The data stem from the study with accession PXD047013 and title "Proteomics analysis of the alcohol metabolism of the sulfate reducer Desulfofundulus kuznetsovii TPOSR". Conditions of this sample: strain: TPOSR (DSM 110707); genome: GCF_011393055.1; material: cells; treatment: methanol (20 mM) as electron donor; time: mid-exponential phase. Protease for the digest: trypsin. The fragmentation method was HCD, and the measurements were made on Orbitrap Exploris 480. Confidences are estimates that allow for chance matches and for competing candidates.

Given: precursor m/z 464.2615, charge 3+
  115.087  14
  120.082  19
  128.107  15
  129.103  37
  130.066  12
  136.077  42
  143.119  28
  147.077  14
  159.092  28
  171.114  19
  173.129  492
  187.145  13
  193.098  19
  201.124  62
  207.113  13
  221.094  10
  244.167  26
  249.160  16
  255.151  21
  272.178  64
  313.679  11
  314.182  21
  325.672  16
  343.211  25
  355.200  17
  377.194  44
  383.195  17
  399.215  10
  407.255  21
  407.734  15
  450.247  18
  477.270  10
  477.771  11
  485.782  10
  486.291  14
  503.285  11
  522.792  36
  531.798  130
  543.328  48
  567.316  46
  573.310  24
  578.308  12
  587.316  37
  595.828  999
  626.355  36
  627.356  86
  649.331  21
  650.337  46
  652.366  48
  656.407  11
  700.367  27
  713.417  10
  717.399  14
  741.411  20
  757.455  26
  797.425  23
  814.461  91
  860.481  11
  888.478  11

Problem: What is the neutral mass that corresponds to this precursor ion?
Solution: Neutral mass = 3 × (m/z − 1.00728) = 1389.763 Da.

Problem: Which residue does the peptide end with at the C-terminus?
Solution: That is glutamine (Q).

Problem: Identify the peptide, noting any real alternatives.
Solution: SLGYRPGPIFRQ - 0.99

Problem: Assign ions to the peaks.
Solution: 147.077 = y1, 450.247 = y3, 717.399 = y6, 814.461 = y7, 407.734 = y7²⁺, 485.782 = y8²⁺, 567.316 = y9²⁺, 595.828 = y10²⁺, 652.366 = y11²⁺, 201.124 = b2, 797.425 = y7-NH3, 399.215 = y7-NH3²⁺, 477.270 = y8-NH3²⁺, 587.316 = y10-NH3²⁺, 173.129 = a2, 143.119 = int(LG-CO), 171.114 = int(LG), 193.098 = int(GY-CO), 221.094 = int(GY), 377.194 = int(GYR), 120.082 = immonium F, 136.077 = immonium Y, 477.771 = y8-NH3²⁺+i

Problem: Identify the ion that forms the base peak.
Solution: The ion observed at m/z 595.828 is y10²⁺. It represents the last 10 residues (GYRPGPIFRQ), charge 2+.

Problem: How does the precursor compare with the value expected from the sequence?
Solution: Expected m/z 464.2578; deviation +7.9 ppm.

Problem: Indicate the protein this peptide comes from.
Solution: tRNA nucleotidyltransferase (CCA-adding enzyme) (SAMN02745219_01993, A0A1M6HEQ0, Desulfofundulus thermosubterraneus), residues 829 to 840.

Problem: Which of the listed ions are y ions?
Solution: y1, y3, y6, y7, y8, y9, y10 and y11.